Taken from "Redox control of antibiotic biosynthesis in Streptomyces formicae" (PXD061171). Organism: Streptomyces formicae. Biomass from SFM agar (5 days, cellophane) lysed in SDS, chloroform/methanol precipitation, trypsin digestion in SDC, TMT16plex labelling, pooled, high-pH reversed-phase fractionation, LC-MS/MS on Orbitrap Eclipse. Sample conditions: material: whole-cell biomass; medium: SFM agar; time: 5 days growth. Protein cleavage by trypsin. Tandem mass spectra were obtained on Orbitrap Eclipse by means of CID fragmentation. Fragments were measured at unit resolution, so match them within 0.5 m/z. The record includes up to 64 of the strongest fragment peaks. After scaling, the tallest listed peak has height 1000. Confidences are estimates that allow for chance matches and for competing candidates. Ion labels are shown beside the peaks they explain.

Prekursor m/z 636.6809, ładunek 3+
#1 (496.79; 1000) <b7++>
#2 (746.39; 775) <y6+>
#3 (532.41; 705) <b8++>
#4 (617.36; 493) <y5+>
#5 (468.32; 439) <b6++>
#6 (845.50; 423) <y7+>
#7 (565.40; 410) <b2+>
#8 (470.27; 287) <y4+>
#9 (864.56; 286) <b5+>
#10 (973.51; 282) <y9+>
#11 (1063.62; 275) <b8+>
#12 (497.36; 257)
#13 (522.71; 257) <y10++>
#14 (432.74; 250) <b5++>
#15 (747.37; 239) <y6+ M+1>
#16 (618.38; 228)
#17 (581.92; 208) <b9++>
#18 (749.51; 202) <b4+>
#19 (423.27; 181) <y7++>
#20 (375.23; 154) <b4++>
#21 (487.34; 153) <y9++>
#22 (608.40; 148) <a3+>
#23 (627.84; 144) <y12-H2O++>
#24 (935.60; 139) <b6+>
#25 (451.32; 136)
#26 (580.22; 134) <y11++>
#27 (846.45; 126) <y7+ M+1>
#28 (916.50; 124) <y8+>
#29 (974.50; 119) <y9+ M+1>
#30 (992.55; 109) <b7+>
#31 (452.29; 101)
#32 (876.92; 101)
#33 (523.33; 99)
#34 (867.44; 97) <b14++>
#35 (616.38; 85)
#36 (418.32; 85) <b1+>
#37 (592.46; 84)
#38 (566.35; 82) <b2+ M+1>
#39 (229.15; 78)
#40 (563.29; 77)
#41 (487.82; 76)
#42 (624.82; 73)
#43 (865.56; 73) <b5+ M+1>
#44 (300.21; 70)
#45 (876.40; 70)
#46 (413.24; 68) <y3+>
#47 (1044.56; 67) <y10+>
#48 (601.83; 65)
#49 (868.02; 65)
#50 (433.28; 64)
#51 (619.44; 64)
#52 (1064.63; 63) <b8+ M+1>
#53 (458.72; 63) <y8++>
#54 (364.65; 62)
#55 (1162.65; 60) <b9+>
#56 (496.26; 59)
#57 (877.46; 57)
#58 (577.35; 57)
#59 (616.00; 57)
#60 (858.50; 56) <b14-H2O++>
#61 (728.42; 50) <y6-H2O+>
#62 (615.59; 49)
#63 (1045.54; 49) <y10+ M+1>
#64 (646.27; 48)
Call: [+304.2071]-LFALDAGAVEFGTHR, 99%
Mods: a TMTpro tag on the N-terminus
Formula: C81[13C]7H135N21[15N]2O24
Monoisotopic mass: 1907.0226 Da
Explained intensity: 80%
Backbone bonds with an ion: 12 of 14
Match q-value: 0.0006
Peptide ends: one end was not made by the enzyme
Order not fixed by the main ion series: A3-L4, T13-H14